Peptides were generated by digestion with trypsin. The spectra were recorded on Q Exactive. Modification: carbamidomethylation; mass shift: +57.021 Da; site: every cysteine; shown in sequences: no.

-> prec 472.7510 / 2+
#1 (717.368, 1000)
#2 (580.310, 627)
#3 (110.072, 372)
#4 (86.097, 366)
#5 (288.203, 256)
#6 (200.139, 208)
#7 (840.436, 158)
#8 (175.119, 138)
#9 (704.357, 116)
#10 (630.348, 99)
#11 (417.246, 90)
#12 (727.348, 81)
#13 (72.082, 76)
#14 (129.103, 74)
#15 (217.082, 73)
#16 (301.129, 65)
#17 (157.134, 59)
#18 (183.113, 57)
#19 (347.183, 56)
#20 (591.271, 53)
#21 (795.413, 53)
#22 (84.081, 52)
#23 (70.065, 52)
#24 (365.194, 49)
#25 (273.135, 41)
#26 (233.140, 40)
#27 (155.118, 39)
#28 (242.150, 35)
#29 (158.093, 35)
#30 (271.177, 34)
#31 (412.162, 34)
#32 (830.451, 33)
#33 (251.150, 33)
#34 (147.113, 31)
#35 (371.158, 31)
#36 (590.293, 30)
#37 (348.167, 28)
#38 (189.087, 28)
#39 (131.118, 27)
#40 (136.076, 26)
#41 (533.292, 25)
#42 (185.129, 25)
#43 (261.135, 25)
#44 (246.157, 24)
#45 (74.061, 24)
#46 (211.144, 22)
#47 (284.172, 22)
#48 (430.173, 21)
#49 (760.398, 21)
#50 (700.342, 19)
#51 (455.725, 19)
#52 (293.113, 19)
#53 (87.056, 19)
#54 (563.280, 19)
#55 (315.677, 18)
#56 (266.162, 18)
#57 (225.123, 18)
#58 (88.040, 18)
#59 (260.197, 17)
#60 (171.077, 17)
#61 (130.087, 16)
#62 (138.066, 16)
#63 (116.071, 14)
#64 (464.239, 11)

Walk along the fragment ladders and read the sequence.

Converting the precursor at m/z 472.7510 (2+) to neutral mass gives 943.487 Da.

y fragments, read from the C-terminus, starting with one water and one proton (19.018):
y1 175.119: +156.101 = R
y2 288.203: +113.084 = L/I
y3 417.246: +129.043 = E
y4 580.310: +163.064 = Y
y5 717.368: +137.058 = H
y6 830.451: +113.083 = L/I
What is left from the last y ion to MH+: 114.04 = N

Peptide: NLHYELR | calculated mass: 943.488 Da. Telling L from I takes more than these masses.

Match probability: 99%
Ion assignments:
imm L/I 86.097
a1 87.056
imm H 110.072
imm Y 136.076
y1-NH3 158.093
y1 175.119
a2 200.139
int. LH 251.150
y2-NH3 271.177
int. HY-CO 273.135
y2 288.203
int. YE 293.113
int. HY 301.129
b3-H2O 347.183
b3-NH3 348.167
b3 365.194
int. HYE-H2O 412.162
y3 417.246
int. HYE 430.173
parent-NH3²⁺ 464.239
y4-NH3 563.280
y4 580.310
y5-NH3 700.342
y5 717.368
y6 830.451